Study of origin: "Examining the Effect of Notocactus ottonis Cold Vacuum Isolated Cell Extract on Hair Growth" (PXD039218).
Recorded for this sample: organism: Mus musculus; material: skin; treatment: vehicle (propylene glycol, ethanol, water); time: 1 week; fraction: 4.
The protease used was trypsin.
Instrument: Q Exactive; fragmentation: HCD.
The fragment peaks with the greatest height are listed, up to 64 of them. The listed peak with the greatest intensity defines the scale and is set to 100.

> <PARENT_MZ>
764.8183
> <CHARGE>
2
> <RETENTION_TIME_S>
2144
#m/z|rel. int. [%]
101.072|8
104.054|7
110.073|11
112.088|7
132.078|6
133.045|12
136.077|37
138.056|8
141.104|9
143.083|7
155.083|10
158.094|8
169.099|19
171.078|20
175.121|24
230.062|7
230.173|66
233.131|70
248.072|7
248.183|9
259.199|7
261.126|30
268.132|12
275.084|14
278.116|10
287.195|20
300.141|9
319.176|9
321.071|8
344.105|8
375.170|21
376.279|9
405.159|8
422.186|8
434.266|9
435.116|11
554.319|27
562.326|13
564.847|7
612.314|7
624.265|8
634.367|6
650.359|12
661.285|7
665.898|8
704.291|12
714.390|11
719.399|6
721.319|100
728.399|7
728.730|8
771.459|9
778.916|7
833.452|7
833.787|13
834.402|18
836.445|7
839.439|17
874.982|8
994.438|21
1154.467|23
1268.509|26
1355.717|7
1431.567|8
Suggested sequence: PYNC(+57.02)C(+57.02)LPAMSC(+57.02)R
Estimated confidence: confident
Modified residues: carbamidomethylation on C4, carbamidomethylation on C5 and carbamidomethylation on C11
Formula: C61H97N19O19S4
Matched intensity: 57%
Bond coverage: 9 of 11
Measured neutral mass: 1527.622 Da
Order taken from the database: A8-M9, S10-C11
Assignments:
175.121  y1
422.186  y3
624.265  y5
721.319  y6
834.402  y7
994.438  y8
1154.467  y9
1268.509  y10
1431.567  y11
261.126  b2
375.170  b3
158.094  y1-NH3
405.159  y3-NH3
704.291  y6-NH3
233.131  a2
141.104  int. PA-CO
169.099  int. PA
230.062  int. SC(+57.02)-H2O
248.072  int. SC(+57.02)
275.084  int. NC(+57.02)
278.116  int. YN
300.141  int. PAM
321.071  int. C(+57.02)C(+57.02)
435.116  int. NC(+57.02)C(+57.02)
104.054  imm(M)
112.088  imm(R-NH3)
133.045  imm(C(cam))
136.077  imm(Y)